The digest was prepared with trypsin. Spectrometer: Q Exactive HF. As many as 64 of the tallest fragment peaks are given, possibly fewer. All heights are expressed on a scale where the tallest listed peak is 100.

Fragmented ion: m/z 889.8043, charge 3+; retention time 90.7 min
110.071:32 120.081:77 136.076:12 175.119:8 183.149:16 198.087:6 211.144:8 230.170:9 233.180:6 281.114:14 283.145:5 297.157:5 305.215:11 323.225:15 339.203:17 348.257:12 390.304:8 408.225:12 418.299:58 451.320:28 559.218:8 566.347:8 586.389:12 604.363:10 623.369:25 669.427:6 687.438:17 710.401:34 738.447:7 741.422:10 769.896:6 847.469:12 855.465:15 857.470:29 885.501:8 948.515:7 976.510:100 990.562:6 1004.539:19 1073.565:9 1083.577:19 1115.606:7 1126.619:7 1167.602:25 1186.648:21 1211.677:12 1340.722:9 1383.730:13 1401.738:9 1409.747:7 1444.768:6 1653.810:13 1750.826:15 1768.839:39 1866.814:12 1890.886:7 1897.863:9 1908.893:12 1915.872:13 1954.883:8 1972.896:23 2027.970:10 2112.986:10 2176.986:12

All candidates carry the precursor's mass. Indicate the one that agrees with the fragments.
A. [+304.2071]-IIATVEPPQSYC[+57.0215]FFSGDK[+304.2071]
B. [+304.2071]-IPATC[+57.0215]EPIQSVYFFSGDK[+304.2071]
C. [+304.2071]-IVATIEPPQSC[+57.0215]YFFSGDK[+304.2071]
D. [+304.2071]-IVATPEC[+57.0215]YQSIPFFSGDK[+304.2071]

(B)
Matching b and y ions: 7 for A, 15 for B, 8 for C and 7 for D.

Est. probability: 99%
Peak labels: y1 (451.32); y2 (566.35); y3 (623.37); y4 (710.40); y5 (857.47); y6 (1004.54); y7 (1167.60); b1 (418.30); b3 (586.39); b4 (687.44); b5 (847.47); b6 (976.51); b7 (1073.57); b8 (1186.65); b10 (1401.74); b4-H2O (669.43); b10-H2O (1383.73); a1 (390.30); a6 (948.52); int PI-CO (183.15); int PI (211.14); int PIQ (339.20); int PATC[+57.0215]E (559.22); Imm-F (120.08); Imm-Y (136.08); tag ion (305.22)